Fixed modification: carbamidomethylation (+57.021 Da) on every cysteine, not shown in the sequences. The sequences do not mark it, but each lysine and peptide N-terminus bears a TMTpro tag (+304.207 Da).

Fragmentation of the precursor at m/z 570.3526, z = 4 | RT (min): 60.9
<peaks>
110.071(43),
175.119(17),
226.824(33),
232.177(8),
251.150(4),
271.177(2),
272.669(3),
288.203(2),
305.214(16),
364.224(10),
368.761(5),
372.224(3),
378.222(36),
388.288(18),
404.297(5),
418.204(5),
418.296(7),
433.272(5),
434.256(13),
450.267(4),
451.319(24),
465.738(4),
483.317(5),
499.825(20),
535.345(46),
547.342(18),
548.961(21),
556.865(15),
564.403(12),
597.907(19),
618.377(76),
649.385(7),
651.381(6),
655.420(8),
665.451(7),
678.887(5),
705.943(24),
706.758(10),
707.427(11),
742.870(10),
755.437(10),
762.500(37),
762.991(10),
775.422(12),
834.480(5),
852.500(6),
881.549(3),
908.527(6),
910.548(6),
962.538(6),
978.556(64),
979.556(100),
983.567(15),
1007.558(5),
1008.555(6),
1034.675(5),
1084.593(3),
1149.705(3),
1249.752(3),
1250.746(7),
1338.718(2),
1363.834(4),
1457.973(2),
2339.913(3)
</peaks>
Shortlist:
* EIAHLTDKPTLK	near certain
Mods: only the fixed ones; Elemental formula: C85[13C]21H179N19[15N]6O28; Monoisotopic mass: 2277.3878 Da; Explained intensity: 39%; Cleavages seen: 11 of 11; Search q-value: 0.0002
Fragment assignments:
451.319 y1+
564.403 y2+
665.451 y3+
762.500 y4+
597.907 y5++
655.420 y6++
705.943 y7++
434.256 b1+
547.342 b2+
618.377 b3+
755.437 b4+
378.222 b4++
1084.593 b7+
649.385 internal TDK
110.071 immonium H
305.214 intact tag

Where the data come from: The proteins underwent trypsin digestion. Source instrument: Orbitrap Fusion Lumos.